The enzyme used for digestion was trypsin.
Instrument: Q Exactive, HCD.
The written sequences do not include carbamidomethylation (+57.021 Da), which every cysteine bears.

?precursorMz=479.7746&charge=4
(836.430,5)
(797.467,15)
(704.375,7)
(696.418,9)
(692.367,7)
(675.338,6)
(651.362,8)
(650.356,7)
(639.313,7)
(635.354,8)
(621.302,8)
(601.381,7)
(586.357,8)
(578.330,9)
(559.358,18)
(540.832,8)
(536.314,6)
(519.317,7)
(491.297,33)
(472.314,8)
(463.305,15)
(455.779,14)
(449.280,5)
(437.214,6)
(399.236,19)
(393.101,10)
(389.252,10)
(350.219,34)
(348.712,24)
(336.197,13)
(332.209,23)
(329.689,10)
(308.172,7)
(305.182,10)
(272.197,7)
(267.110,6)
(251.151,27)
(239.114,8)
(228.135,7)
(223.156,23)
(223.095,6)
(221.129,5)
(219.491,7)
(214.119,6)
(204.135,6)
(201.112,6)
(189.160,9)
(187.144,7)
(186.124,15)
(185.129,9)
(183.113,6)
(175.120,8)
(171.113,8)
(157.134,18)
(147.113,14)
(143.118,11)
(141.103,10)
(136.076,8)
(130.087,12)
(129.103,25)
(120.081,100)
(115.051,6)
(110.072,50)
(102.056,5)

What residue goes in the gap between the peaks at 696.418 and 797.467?
gap=101.049; residue=threonine (T); residue mass=101.048

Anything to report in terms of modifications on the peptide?
Yes, the following: a diglycine remnant of ubiquitin on K16.

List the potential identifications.
HIVIDGSNVAITHGLK(gg)K
Assignment confidence: almost certain, 99%

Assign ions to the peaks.
110.072  Imm-H
129.103  y1-H2O
130.087  y1-NH3
143.118  int VA-CO
147.113  y1
157.134  int AI-CO
171.113  int VA
185.129  int AI
186.124  int NV-CO
214.119  int NV
223.156  a2
239.114  int TH
251.151  b2
308.172  int HGL
332.209  b3-H2O
348.712  y5++
350.219  b3
389.252  y2
399.236  y6++
455.779  y7++
463.305  b4
491.297  y8++
540.832  y9++
559.358  y4
578.330  b5
635.354  b6
696.418  y5
704.375  b7-H2O
797.467  y6
836.430  b8

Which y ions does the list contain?
y1, y2, y4, y5, y6, y7, y8 and y9.

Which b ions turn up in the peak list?
b2, b3, b4, b5, b6 and b8.

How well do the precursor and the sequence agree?
Calculation gives m/z 479.7733, hence an error of +2.8 ppm.